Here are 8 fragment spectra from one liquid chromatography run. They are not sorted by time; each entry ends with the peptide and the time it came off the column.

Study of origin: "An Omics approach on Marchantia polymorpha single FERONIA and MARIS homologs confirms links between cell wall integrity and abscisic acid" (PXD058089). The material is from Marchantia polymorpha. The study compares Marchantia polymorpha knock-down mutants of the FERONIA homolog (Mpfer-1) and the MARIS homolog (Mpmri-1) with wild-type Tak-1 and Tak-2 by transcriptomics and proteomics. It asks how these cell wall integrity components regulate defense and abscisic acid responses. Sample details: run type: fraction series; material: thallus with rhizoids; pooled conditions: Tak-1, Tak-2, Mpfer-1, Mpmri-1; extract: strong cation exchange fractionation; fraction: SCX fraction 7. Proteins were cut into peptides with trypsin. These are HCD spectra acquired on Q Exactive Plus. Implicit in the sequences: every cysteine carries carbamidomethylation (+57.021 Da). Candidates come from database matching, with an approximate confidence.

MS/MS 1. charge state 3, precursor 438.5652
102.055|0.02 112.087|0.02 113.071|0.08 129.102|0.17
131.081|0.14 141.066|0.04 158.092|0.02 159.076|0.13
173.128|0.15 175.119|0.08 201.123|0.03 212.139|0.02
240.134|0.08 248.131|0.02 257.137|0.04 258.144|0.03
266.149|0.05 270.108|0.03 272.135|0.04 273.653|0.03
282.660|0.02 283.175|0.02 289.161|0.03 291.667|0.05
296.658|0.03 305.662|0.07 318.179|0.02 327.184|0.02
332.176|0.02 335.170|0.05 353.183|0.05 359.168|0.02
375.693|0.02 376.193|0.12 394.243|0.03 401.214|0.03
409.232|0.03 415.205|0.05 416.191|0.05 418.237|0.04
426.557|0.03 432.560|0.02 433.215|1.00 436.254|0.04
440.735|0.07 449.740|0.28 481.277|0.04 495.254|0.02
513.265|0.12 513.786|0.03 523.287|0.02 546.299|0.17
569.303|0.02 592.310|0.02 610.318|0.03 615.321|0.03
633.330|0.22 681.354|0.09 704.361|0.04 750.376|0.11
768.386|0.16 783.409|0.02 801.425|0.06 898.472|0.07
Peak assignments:
y1 +R	175.119
y2 +N	289.161
y3 +S	376.193
y4 +G	433.215
y5 +L	546.299
y5^2	273.653
y6 +S	633.330
y7 +A	704.361
y8 +P	801.425
y8^2	401.214
y9 +P	898.472
y9^2	449.740
y10^2 +K	513.786
b2 +GT	159.076
b5 +EKP	513.265
b5^2	257.137
b6 +P	610.318
b6^2	305.662
b7 +A	681.354
b8 +S	768.386
y1-17	158.092
y2-17	272.135
y3-17	359.168
y4-18	415.205
y4-17	416.191
y6-18	615.321
y8-18	783.409
y9-18^2	440.735
y11-18^2	569.303
b2-18	141.066
b3-18	270.108
b5-18	495.254
b5-18^2	248.131
b6-18	592.310
b6-18^2	296.658
b7-18^2	332.176
b8-18	750.376
b8-18^2	375.693
a2	131.081
parent-18^3	432.560
internal SL-28	173.128
internal SL	201.123
internal EK-18	240.134
internal EK	258.144
internal PPA	266.149
internal PPAS	353.183
internal KPPA	394.243
internal PPASLG	523.287
imm. E	102.055
imm. R-17	112.087
Hits:
* GTEKPPASLGSNR: secure, 99%
RT: 22.2 min

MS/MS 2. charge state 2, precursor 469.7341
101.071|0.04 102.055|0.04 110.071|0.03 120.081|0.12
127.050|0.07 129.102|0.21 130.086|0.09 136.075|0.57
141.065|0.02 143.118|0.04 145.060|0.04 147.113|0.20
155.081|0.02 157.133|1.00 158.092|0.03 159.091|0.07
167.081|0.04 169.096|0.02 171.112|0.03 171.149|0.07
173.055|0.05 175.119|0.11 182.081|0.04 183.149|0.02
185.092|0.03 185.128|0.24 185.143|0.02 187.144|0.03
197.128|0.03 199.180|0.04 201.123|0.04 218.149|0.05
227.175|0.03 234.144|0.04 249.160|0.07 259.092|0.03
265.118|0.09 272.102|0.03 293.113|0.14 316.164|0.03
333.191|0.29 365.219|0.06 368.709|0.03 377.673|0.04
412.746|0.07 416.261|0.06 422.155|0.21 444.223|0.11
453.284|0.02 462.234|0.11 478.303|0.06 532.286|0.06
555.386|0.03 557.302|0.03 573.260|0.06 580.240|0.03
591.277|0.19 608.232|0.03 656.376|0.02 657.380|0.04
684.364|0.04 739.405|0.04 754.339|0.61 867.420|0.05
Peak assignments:
y1 +K	147.113
y2 +W	333.191
y3 +E	462.234
y4 +E	591.277
y5 +Y	754.339
y5^2	377.673
y6 +L	867.420
b2 +AL	185.128
y1-18	129.102
y1-17	130.086
y2-17	316.164
y3-18	444.223
y4-18	573.260
a2	157.133
internal EE	259.092
internal YE-28	265.118
internal YE	293.113
internal YEE	422.155
internal YEEW	608.232
imm. E	102.055
imm. Y	136.075
imm. W	159.091
Hits:
* ALYEEWK: secure, 99%
RT: 54.6 min

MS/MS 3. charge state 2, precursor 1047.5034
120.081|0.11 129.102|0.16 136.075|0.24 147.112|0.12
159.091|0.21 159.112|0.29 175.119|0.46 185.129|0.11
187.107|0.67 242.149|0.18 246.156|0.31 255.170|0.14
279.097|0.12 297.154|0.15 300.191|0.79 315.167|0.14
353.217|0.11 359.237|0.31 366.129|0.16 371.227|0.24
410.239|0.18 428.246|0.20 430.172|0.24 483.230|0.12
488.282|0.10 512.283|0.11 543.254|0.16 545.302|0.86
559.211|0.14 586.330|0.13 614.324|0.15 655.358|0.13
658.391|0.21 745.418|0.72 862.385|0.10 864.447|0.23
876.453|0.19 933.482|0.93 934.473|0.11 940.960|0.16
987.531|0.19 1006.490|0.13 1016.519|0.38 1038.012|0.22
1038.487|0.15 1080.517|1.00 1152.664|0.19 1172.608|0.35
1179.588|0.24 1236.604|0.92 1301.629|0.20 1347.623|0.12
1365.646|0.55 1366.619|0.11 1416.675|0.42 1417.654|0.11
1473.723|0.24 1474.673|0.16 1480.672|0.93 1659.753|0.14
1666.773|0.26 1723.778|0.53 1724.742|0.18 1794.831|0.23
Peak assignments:
y1 +R	175.119
y2 +A	246.156
y3 +I	359.237
y4 +E	488.282
y5 +G	545.302
y6 +I	658.391
y7 +S	745.418
y8 +M	876.453
y9 +G	933.482
y10 +M[+15.9949]	1080.517
y11 +V	1179.588
y12 +G	1236.604
y13 +E	1365.646
y14 +D	1480.672
y15 +W	1666.773
y16 +G	1723.778
y16^2	862.385
y17 +A	1794.831
b2 +SV	187.107
b3 +I	300.191
b4 +A	371.227
b5 +G	428.246
b6 +W	614.324
y10-64	1016.519
y12-64	1172.608
y13-18	1347.623
y14-64	1416.675
b4-18	353.217
b5-18	410.239
a2	159.112
a6	586.330
parent-18^2	1038.487
internal IA	185.129
internal IAG	242.149
internal AGWD	430.172
imm. W	159.091
Hits:
* SVIAGWDEGVM[+15.9949]GMSIGEIAR: secure, 99%
RT: 88.0 min

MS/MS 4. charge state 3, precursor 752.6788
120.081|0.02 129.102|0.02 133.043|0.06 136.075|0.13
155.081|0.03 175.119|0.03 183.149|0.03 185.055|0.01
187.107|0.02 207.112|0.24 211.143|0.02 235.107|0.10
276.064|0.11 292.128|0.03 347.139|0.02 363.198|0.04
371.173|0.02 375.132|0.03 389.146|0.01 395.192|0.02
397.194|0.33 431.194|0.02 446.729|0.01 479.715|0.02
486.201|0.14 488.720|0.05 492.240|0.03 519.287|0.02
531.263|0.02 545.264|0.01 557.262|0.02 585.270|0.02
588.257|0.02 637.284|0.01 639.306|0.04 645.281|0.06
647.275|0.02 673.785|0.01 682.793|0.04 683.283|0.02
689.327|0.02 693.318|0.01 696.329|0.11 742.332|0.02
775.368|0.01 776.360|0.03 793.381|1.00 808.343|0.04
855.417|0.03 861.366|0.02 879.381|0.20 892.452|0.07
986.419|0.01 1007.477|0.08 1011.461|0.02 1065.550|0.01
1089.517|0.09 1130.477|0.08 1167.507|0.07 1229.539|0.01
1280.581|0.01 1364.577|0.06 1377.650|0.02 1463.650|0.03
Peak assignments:
y1 +R	175.119
y3 +ST	363.198
y4 +E	492.240
y5 +F	639.306
y6 +G	696.329
y7 +P	793.381
y7^2	397.194
y8 +V	892.452
y8^2	446.729
y9 +D	1007.477
y10 +C	1167.507
y11 +L	1280.581
y12 +P	1377.650
y12^2	689.327
y19^2	1011.461
b2 +AY	235.107
b3 +G	292.128
b7	693.318
b8 +D	808.343
b9 +A	879.381
b10^2 +P	488.720
b11 +L	1089.517
b11^2	545.264
b13 +CD	1364.577
b13^2	682.793
b14 +V	1463.650
y7-18	775.368
y7-17	776.360
b9-18	861.366
b9-18^2	431.194
b10-18^2	479.715
b13-18^2	673.785
a2	207.112
internal PG	155.081
internal PL-28	183.149
internal PL	211.143
internal CD	276.064
internal PLC	371.173
internal CDV	375.132
internal LCD	389.146
internal PLCD	486.201
internal PLCDV	585.270
imm. F	120.081
imm. C(cam)	133.043
imm. Y	136.075
Hits:
* AYGSGKEDAPLCDVPGFESTR: secure, 99%
RT: 73.4 min

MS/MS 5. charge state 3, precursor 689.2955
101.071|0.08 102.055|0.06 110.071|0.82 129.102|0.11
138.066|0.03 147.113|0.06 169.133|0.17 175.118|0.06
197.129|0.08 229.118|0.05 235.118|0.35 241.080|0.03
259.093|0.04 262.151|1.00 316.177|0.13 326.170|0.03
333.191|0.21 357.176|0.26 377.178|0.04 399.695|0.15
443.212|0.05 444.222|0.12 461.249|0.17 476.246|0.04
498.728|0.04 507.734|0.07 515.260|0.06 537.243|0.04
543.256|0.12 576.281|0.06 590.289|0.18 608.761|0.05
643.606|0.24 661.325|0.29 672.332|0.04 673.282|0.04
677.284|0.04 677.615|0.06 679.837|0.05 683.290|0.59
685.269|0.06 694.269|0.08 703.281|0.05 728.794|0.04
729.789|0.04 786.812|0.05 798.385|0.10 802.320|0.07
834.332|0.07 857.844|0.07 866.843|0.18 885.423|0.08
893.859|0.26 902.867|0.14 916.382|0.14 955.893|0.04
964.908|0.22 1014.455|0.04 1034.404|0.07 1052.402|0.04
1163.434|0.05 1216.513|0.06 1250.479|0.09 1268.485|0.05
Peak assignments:
y1 +R	175.118
y2 +S	262.151
y3 +D	377.178
y4 +V	476.246
y5 +N	590.289
y6 +A	661.325
y7 +H	798.385
y7^2	399.695
y8 +S	885.423
y8^2	443.212
y9 +E	1014.455
y9^2	507.734
y11 +SD	1216.513
y11^2	608.761
y12^2 +E	673.282
y14^2 +EE	802.320
y15^2 +E	866.843
y16^2 +V	916.382
y17^2 +P	964.908
y17^3	643.606
b2 +HP	235.118
b11	1268.485
b12^2 +H	703.281
b16^2	902.867
y9-18^2	498.728
y13-18^2	728.794
y15-18^2	857.844
y17-18^2	955.893
b3-18	316.177
b9-18	1034.404
b10-18	1163.434
b11-18	1250.479
b12-18^2	694.269
b13-18^2	729.789
b14-18^2	786.812
b16-18^2	893.859
parent-18^3	683.290
internal PV-28	169.133
internal PV	197.129
internal VE	229.118
internal EE-18	241.080
internal EE	259.093
internal PVE	326.170
imm. E	102.055
imm. H	110.071
Hits:
* HPVEEEESDESHANVDSR: secure, 99%
RT: 22.4 min

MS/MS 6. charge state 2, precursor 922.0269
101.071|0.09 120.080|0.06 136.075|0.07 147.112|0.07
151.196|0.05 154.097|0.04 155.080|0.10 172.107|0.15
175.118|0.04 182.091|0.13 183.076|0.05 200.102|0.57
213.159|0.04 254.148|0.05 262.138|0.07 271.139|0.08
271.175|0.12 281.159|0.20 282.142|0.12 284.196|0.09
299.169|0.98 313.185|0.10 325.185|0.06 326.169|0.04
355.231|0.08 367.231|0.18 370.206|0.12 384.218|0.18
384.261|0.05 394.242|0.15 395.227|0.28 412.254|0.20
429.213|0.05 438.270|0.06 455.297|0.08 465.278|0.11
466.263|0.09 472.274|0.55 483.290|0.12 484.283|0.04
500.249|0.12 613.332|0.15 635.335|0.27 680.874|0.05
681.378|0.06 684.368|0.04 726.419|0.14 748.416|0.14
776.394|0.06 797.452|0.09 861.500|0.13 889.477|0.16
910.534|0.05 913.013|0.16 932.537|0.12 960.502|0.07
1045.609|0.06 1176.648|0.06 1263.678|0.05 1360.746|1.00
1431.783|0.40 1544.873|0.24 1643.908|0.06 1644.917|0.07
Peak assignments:
y1 +K	147.112
y2 +D	262.138
y4 +PL	472.274
y5 +Y	635.335
y6 +L	748.416
y7 +L	861.500
y8 +A	932.537
y10 +ML	1176.648
y12 +PS	1360.746
y12^2	680.874
y13 +A	1431.783
y14 +I	1544.873
b2 +QA	200.102
b3 +V	299.169
b4 +I	412.254
b5 +A	483.290
b2-18	182.091
b2-17	183.076
b3-18	281.159
b3-17	282.142
b4-18	394.242
b4-17	395.227
b5-18	465.278
b5-17	466.263
a1	101.071
a2	172.107
a3	271.175
a4	384.261
a5	455.297
parent-18^2	913.013
internal VI	213.159
internal AVI	284.196
internal PLD	326.169
internal AVIA	355.231
internal PSML	429.213
internal PSMLA	500.249
internal PSMLAL	613.332
imm. Y	136.075
y12^2 isotope	681.378
Hits:
* QAVIAPSMLALLYPLDK: secure, 99%
RT: 98.0 min

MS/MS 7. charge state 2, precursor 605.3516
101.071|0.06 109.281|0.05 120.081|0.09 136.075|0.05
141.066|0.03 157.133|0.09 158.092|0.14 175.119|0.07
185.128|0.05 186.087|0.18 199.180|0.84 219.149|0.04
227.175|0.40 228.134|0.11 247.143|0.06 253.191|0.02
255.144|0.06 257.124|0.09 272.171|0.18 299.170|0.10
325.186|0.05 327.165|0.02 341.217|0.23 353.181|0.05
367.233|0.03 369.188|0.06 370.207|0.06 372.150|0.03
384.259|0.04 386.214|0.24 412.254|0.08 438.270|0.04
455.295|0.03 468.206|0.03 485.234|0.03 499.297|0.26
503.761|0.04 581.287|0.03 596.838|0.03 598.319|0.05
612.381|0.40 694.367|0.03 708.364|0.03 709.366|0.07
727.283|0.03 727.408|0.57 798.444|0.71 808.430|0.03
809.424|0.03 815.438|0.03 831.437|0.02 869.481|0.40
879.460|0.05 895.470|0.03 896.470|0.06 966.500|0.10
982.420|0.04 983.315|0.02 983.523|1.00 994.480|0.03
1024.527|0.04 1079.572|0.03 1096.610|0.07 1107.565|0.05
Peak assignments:
y1 +R	175.119
y2 +P	272.171
y3 +N	386.214
y4 +I	499.297
y5 +L	612.381
y6 +D	727.408
y7 +A	798.444
y8 +A	869.481
y9 +N	983.523
y10 +L	1096.610
b2 +LL	227.175
b3 +N	341.217
b4 +A	412.254
b6 +AD	598.319
y1-17	158.092
y2-17	255.144
y3-17	369.188
y9-17	966.500
y10-17	1079.572
b6-17	581.287
a2	199.180
a4	384.259
parent-17^2	596.838
internal NA	186.087
internal LN	228.134
internal NAA	257.124
internal LNA	299.170
internal INP	325.186
internal LNAA	370.207
internal NAAD	372.150
internal LINP	438.270
Hits:
* LLNAADLINPR: secure, 99%
RT: 78.6 min

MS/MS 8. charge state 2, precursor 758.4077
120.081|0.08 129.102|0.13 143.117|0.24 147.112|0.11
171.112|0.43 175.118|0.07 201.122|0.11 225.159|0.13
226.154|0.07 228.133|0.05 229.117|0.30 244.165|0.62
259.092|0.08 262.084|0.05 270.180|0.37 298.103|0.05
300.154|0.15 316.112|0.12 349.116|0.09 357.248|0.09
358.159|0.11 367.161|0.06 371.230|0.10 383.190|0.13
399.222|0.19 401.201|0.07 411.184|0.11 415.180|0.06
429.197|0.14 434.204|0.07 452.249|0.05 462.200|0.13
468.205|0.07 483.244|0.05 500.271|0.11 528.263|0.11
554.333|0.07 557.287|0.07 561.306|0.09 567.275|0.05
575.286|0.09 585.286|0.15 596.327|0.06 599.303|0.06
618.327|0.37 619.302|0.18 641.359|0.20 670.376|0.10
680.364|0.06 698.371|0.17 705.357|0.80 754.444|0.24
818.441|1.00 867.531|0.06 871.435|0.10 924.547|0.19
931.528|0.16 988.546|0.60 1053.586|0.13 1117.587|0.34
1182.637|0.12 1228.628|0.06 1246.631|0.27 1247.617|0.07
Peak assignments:
y1 +K	147.112
y2 +P	244.165
y3 +I	357.248
y5 +GM[+15.9949]	561.306
y6 +G	618.327
y7 +S	705.357
y8 +I	818.441
y9 +I	931.528
y10 +G	988.546
y11 +E	1117.587
y12 +E	1246.631
b2 +GL	171.112
b3 +V	270.180
b4 +E	399.222
b5 +E	528.263
b6 +G	585.286
b7 +I	698.371
y1-18	129.102
y2-18	226.154
y7-64	641.359
y8-64	754.444
y9-64	867.531
y10-64	924.547
y11-64	1053.586
y12-64	1182.637
y12-18	1228.628
b6-18	567.275
b7-18	680.364
a2	143.117
a4	371.230
a5	500.271
a6	557.287
a7	670.376
internal IS	201.122
internal VE	229.117
internal EE	259.092
internal GGM[+15.9949]	262.084
internal EEG-18	298.103
internal EGI	300.154
internal EEG	316.112
internal SGGM[+15.9949]	349.116
internal VEE	358.159
internal VEEG	415.180
internal EEGI	429.197
Hits:
* GLVEEGIISGGM[+15.9949]IPK: secure, 99%
RT: 77.4 min